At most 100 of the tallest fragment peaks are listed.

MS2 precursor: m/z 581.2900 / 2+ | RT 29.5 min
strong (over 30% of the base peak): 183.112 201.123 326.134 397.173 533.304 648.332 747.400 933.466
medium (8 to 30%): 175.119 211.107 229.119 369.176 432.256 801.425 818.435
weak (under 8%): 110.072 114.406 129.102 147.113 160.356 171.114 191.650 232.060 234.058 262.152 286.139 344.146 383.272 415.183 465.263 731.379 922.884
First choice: EVDAVDTGISR
How sure: near certain
PTMs: none | Elemental formula: C47H80N14O20 | Theoretical neutral mass: 1160.5673 Da | Backbone bonds with an ion: 8 of 10 | Taxon: Homo sapiens | Precursor neutral mass: 1160.565 Da | Residues whose order the peaks leave open: E1-V2, G8-I9
Peaks accounted for: y6 (648.33); y9 (933.47); y5 (533.30); y7 (747.40); a2 (201.12); b4-H2O (397.17); b3-H2O (326.13); y8 (818.44); b2-H2O (211.11); b2 (229.12); y1 (175.12); y4 (432.26); b3 (344.15); int(VDA) (286.14); b4 (415.18); y2 (262.15); int(AV) (171.11)

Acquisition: The sample was prepared from Homo sapiens. Fragmentation was done with HCD.